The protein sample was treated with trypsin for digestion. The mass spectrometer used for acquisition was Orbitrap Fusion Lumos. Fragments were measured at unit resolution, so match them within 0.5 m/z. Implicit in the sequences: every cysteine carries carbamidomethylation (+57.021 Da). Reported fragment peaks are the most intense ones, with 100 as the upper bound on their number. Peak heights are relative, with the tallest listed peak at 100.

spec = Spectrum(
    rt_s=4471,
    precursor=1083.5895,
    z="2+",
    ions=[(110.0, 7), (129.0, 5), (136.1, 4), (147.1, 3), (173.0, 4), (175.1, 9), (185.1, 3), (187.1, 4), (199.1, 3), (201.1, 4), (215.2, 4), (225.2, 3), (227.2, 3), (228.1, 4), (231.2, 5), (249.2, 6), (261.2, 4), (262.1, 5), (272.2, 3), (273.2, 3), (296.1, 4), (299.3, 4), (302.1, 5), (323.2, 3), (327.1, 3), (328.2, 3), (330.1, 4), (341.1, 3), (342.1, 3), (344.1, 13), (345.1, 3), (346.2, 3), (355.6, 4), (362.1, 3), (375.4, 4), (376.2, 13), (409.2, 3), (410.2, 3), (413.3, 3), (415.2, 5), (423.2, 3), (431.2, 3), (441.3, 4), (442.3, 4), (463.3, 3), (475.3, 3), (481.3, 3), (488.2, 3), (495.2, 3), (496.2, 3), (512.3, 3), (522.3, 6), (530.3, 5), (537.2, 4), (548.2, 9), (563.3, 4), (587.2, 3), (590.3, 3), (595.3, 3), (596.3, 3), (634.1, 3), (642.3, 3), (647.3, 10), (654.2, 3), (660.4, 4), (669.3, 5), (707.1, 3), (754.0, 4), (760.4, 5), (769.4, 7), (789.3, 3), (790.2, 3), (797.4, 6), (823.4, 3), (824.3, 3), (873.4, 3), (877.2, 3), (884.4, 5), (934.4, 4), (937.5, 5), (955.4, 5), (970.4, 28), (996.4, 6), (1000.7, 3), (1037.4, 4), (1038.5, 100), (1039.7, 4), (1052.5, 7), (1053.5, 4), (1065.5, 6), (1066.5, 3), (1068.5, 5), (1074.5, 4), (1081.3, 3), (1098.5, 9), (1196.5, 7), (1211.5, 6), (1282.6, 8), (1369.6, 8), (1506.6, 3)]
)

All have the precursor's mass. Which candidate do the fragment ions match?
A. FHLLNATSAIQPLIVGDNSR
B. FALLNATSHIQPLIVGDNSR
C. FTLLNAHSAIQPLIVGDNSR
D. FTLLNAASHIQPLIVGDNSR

Best fit: C

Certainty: 99%
Annotation:
970.4,y9
376.2,y3
344.1,b3-H2O
647.3,y6
175.1,y1
548.2,y5
1098.5,y10
1369.6,y13
1282.6,y12
110.0,H immonium
1196.5,b11
769.4,a7
249.2,b2
797.4,b7
1211.5,y11
1068.5,b10
231.2,b2-H2O
955.4,b9
760.4,y7
262.1,y2
530.3,y5-H2O
937.5,b9-H2O
884.4,b8
660.4,b6
873.4,y8
362.1,b3
642.3,b6-H2O
475.3,b4